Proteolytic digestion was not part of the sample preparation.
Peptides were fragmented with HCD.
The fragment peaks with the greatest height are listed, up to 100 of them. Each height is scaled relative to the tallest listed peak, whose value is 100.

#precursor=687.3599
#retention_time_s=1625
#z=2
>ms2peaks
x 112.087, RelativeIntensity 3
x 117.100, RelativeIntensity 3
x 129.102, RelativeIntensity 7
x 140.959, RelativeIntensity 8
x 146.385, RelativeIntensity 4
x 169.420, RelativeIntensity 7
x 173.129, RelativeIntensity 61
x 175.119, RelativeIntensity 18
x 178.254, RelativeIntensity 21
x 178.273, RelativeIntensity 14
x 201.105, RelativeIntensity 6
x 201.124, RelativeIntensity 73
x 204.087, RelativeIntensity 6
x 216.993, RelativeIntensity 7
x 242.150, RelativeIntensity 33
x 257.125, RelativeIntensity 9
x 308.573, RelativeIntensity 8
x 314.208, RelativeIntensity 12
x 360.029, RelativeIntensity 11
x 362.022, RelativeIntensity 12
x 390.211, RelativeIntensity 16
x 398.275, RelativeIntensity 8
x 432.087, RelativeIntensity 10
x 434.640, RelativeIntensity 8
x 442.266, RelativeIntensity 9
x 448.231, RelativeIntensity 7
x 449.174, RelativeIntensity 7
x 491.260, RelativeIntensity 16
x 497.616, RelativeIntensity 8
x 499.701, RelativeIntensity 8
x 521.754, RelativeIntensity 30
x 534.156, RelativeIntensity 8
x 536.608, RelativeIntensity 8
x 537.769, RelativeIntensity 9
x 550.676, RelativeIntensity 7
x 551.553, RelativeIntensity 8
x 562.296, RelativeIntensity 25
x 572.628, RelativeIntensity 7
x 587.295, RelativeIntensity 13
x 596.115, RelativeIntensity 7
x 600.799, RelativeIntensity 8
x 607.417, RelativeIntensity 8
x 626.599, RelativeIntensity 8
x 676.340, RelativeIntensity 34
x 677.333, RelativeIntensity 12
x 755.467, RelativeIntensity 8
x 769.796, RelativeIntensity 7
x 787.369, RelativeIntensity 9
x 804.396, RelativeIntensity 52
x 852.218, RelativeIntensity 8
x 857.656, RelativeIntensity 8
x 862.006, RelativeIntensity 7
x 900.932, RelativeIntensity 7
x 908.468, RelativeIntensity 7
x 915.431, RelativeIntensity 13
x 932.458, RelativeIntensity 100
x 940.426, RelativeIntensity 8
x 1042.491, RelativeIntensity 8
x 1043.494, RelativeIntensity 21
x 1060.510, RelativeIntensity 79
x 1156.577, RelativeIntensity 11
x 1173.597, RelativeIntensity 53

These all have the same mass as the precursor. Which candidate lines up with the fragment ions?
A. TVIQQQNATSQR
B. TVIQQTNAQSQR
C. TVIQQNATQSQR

A, namely TVIQQQNATSQR. b and y ions matched to peaks: 13 for A, 10 for B and 10 for C.

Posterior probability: 0.99
Fragment ions:
  175.119 y1
  390.211 y3
  491.260 y4
  562.296 y5
  676.340 y6
  804.396 y7
  932.458 y8
  1060.510 y9
  1173.597 y10
  587.295 y10^2+
  201.124 b2
  314.208 b3
  442.266 b4
  787.369 y7-NH3
  915.431 y8-NH3
  1042.491 y9-H2O
  1043.494 y9-NH3
  521.754 y9-H2O^2+
  1156.577 y10-NH3
  173.129 a2
  242.150 internal IQ
  257.125 internal QQ
  112.087 immonium R-NH3